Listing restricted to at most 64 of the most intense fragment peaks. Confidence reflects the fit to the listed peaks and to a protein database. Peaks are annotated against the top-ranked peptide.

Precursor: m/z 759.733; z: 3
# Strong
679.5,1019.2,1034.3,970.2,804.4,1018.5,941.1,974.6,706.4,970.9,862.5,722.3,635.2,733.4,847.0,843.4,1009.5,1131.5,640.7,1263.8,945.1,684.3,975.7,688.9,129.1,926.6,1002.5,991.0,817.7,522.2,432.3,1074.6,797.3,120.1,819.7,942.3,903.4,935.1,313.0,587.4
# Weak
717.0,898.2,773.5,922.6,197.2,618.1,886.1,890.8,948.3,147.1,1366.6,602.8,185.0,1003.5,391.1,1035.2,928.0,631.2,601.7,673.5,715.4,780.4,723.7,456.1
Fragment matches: 120.1 is Imm-F, 129.1 is y1-H2O, 147.1 is y1, 432.3 is y3, 602.8 is y10++, 717.0 is y12++, 722.3 is y19+++, 733.4 is y5, 804.4 is y6, 847.0 is y14++, 890.8 is y15++, 903.4 is y7, 941.1 is y16++, 974.6 is y8, 975.7 is y8 iso1, 991.0 is y17++, 1034.3 is y18++
Candidate peptides: {"LPSVTSFILDTEAVAWDREK": "secure"}
Molecular formula: C103H161N25O33; Monoisotopic mass: 2276.1689 Da; Explained intensity: 30%; Backbone bonds with an ion: 14 of 19; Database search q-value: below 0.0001; From protein: DNA ligase 1 (LIG1, P18858); Position in protein: 610-629

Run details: Taxonomy: Homo sapiens. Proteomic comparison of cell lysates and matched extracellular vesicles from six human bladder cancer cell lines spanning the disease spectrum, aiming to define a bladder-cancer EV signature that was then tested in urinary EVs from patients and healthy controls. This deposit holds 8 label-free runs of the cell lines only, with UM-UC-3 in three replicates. The proteins underwent trypsin digestion. For these measurements the instrument was Orbitrap Eclipse and fragmentation was done by HCD. Fragments were measured at unit resolution, so match them within 0.5 m/z.